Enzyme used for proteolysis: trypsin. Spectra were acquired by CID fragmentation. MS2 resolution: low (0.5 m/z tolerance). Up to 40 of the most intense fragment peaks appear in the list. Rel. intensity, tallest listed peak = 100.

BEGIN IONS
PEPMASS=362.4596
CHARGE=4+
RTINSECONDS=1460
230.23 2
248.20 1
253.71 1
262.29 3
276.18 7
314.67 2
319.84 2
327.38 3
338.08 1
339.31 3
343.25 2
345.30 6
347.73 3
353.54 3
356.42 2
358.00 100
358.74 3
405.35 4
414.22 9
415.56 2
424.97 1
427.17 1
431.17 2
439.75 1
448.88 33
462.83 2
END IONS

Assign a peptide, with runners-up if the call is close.
[+229.1629]-LAHSFRPAYR [99%]

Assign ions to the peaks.
* 405.35 = y6++
* 448.88 = y7++ +S
* 414.22 = b2 +[+229.1629]-LA
* 276.18 = b3++ +H
* 358.00 = prec-H2O++++

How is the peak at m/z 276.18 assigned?
That's b3++ at m/z 276.18, in other words the first 3 residues (LAH), charge 2+.

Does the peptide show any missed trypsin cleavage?
Zero.

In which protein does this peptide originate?
Sterol regulatory element-binding protein 2 (Srebf2, Q3U1N2), residues 1010 to 1019.

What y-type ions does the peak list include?
y6 and y7.